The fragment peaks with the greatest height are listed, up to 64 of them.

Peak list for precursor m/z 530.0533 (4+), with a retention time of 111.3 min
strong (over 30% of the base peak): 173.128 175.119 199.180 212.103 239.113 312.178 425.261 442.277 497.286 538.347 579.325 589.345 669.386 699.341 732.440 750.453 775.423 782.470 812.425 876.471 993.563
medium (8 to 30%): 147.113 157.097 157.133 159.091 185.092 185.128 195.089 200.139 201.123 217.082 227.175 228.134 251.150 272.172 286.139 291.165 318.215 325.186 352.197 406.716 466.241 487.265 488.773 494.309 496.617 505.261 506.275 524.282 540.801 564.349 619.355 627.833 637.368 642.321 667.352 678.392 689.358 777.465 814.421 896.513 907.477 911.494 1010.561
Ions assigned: {"y1": 175.119, "y2": 312.178, "y3": 425.261, "y4": 538.347, "y5": 669.386, "y6": 782.470, "y7": 896.513, "y8": 993.563, "y8^2": 497.286, "y9^2": 540.801, "y11^2": 627.833, "b2": 227.175, "b5": 564.349, "b7": 750.453, "y8-NH3^2": 488.773, "y15-NH3^2": 812.425, "b7-H2O": 732.440, "a2": 199.180, "int. SP-CO": 157.097, "int. SL-CO": 173.128, "int. SP": 185.092, "int. NI-CO": 200.139, "int. SL": 201.123, "int. PN": 212.103, "int. NI": 228.134, "int. IH": 251.150, "int. PNI": 325.186}
Sequence: ILIHSVSLSSSPNIMLLHR
Est. probability: 0.99
Calculated monoisotopic mass: 2116.1827 Da; Matched intensity: 55%; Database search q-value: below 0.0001; Taxon: Homo sapiens; Residues whose order the peaks leave open: I3-S5, V6-S7

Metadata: Organisms in this study: Homo sapiens and Mus musculus. The proteins had been digested by trypsin. Spectra were acquired on Q Exactive.